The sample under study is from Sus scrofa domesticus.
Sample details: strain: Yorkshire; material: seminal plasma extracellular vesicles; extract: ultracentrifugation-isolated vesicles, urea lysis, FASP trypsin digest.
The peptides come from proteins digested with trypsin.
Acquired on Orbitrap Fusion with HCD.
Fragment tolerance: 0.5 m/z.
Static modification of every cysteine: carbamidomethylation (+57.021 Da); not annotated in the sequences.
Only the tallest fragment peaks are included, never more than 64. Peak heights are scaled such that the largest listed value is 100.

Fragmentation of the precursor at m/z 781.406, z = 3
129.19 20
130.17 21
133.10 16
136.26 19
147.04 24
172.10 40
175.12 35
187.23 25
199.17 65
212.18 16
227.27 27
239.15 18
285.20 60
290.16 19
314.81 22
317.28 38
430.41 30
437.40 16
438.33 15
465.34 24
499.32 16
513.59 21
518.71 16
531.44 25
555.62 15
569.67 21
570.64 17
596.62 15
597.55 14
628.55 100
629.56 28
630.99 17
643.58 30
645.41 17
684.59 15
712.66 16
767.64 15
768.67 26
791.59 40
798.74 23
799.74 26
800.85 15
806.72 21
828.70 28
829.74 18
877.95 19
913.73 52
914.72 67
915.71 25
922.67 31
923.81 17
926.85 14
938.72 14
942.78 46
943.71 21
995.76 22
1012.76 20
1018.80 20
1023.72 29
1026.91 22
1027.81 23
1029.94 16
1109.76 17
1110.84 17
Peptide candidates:
1. NGLLTNHYVCEVNGQNVIGLK (confidence 99%)
Mods: only the fixed ones | Calculated monoisotopic mass: 2341.1849 Da | Bond coverage: 10 of 20 | Neutral mass: 2341.196 Da | Stretches of unproven order: N1-G2, L4-T5, N6-V9, C10-V12, G14-Q15, N16-V17, G19-L20
Assignments: 285.20 is b3, 913.73 is b8 or y16-H2O(2+), 942.78 is y9, 172.10 is b2, 317.28 is y3, 922.67 is y16(2+), 430.41 is y4, 643.58 is y6, 828.70 is y8, 147.04 is y1, 130.17 is y1-NH3, 943.71 is y9 isotope, 1012.76 is b9, 129.19 is y1-H2O, 136.26 is immonium Y, 829.74 is y8 isotope, 499.32 is b5, 1029.94 is y18(2+)